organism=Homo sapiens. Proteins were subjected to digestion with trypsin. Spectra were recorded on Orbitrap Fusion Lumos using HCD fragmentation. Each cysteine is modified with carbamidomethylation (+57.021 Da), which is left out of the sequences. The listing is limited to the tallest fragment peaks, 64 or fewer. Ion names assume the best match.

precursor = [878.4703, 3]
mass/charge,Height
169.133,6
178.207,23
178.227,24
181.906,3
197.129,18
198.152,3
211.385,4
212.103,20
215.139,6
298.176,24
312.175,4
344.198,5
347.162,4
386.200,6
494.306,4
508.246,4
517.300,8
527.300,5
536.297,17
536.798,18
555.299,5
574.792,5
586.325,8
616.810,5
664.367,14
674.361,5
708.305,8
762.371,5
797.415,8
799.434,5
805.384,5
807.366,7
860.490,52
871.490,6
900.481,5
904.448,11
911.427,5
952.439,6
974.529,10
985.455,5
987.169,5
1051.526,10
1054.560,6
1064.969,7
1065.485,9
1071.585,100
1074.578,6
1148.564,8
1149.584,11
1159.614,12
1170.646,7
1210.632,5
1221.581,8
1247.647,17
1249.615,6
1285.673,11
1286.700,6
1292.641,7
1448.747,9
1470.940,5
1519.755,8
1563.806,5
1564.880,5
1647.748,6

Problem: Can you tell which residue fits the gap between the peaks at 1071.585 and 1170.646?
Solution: That is a gap of 99.061, so it matches valine (V) (residue mass 99.068).

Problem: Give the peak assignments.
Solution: 517.300 y4; 664.367 y5; 860.490 y7; 974.529 y8; 1071.585 y9; 536.297 y9^2; 1170.646 y10; 1285.673 y11; 1448.747 y12; 1159.614 y20^2; 215.139 b2; 386.200 y3-H2O; 1054.560 y9-NH3; 197.129 b2-H2O; 298.176 b3-H2O; 494.306 b5-H2O; 212.103 internal PN; 344.198 internal PVF; 586.325 internal PVFLE; 536.798 y9^2 M+1

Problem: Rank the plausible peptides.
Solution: LTTPVFGK[GG]GVAYDVPNPVFLEQK
Assignment confidence: 99%
Other possibilities: none close